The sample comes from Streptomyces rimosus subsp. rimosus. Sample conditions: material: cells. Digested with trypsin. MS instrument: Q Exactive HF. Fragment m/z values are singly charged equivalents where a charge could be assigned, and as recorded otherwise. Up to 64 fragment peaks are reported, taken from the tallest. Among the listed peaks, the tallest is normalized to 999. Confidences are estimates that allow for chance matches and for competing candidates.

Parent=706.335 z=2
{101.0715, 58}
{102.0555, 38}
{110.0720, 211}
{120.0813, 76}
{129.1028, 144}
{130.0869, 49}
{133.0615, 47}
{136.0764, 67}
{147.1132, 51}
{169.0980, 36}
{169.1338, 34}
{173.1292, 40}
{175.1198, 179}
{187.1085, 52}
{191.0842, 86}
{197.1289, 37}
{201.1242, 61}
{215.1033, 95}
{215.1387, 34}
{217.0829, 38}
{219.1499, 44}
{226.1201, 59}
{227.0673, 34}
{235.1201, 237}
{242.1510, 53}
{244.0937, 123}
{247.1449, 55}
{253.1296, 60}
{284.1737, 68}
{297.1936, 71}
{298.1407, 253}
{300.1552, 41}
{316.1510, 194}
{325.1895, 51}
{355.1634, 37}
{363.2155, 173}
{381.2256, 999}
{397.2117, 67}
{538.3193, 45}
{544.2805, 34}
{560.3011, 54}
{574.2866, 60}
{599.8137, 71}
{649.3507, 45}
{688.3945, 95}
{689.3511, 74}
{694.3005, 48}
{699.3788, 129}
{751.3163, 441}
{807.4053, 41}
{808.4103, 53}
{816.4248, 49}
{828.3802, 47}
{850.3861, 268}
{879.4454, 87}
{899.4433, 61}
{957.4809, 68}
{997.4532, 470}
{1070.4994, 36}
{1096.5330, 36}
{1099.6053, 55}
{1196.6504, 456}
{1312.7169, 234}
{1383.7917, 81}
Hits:
* VDTVFVGSC[Carbamidomethyl]TNGR (firm)
Modifications: carbamidomethylation on C9
Elemental formula: C58H94N18O21S
Intensity explained: 31%
Bonds covered: 7 of 12
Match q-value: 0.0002
From protein: 3-isopropylmalate dehydratase large subunit (leuC2, A0ABY3YYR6)
Protein's organism: Streptomyces rimosus
Precursor neutral mass: 1410.655 Da
Stretches of unproven order: V1-D2, S8-G12
Marked peaks: 175.1198 = y1 | 694.3005 = y6 | 751.3163 = y7 | 850.3861 = y8 | 997.4532 = y9 | 1096.5330 = y10 | 215.1033 = b2 | 316.1510 = b3 | 298.1407 = b3-H2O | 397.2117 = b4-H2O | 544.2805 = b5-H2O | 187.1085 = a2 | 120.0813 = imm(F)